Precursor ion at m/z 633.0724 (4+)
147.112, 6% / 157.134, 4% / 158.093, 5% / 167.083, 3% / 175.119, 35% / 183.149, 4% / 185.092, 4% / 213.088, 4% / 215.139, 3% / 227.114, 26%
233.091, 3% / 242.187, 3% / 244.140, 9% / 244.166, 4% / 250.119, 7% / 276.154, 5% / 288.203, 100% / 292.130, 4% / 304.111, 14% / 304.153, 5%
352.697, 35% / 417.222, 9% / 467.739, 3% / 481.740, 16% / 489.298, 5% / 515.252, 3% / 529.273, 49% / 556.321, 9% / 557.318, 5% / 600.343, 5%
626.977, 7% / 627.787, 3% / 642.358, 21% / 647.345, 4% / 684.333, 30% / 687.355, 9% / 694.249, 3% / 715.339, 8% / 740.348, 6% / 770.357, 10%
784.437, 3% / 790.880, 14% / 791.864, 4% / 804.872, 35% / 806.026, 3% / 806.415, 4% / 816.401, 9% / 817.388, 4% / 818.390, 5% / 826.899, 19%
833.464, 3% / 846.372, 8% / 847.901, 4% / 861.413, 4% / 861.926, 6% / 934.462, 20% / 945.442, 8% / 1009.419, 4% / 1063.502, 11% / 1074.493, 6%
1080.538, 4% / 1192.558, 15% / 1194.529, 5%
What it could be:
  SRAEAEAMYQIKYEELQTLAGK, probability 0.90
Formula: C110H177N29O37S; Bonds covered: 7 of 21; Observed mass: 2528.260 Da; Residues whose order the peaks leave open: S1-R2, E4-A5, E6-A7, Y9-Q17, T18-G21
Annotation:
147.112 → y1 +K
489.298 → y5
244.140 → b2 +SR
158.093 → b3^2+ +A
515.252 → b5 +EA
715.339 → b7 +EA
846.372 → b8 +M
600.343 → y6-17
227.114 → b2-17
826.899 → b14-18^2+
Further peaks fit a co-eluting peptide: SRLGDLYEEEMRELR [z=3] - y1 175.119, y2 288.203, b5 529.273, b6 642.358, b8 934.462, b9 1063.502

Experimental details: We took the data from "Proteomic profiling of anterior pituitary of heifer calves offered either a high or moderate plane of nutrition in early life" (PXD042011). Source organism: Bos taurus. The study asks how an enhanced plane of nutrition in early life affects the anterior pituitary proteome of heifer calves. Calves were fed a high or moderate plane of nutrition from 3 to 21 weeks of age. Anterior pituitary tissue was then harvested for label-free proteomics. Sample conditions: material: anterior pituitary; time: 21 weeks of age. Protease used: trypsin. The peptide ions were fragmented by HCD; the mass spectrometer was Q Exactive HF.